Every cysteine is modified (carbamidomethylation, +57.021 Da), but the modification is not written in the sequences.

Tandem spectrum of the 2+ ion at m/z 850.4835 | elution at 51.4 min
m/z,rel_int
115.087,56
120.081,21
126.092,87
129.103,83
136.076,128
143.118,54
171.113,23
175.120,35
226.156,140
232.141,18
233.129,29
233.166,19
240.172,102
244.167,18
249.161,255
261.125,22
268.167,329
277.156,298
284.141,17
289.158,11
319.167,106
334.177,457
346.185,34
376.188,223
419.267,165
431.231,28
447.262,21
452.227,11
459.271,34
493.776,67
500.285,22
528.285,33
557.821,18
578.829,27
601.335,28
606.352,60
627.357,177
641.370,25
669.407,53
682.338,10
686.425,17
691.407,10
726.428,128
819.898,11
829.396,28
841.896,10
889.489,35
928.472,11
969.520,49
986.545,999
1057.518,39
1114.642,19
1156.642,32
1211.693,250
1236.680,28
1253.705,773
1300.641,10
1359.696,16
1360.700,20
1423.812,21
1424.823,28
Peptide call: YLGIPK[Acetyl]PYGPIINGR (favoured, 75%); else [Acetyl]-YLGIPKPYGPIINGR (outside chance, 20%)
Protein: Protein-arginine deiminase type-1 (PADI1, Q9ULC6); Residues: 595-609; Species: Homo sapiens; Measured neutral mass: 1698.952 Da
Annotated peaks (best match):
175.120 y1 +R
232.141 y2 +G
346.185 y3 +N
459.271 y4 +I
669.407 y6 +PI
726.428 y7 +G
889.489 y8 +Y
986.545 y9 +P
493.776 y9++
1156.642 y10 +K[Acetyl]
578.829 y10++
1253.705 y11 +P
627.357 y11++
1423.812 y13 +GI
277.156 b2 +YL
334.177 b3 +G
447.262 b4 +I
969.520 y9-NH3
1236.680 y11-NH3
249.161 a2
419.267 a4
171.113 int LG
233.129 int PY-CO
240.172 int PK[Acetyl]-CO
261.125 int PY
268.167 int PK[Acetyl]
431.231 int K[Acetyl]PY
528.285 int PK[Acetyl]PY
641.370 int PYGPII
126.092 immonium K(ac)-NH3
136.076 immonium Y
143.118 immonium K(ac)
1424.823 y13 13C

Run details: Species of origin: Homo sapiens. Proteins were cut into peptides with trypsin. The experiment used HCD for fragmentation.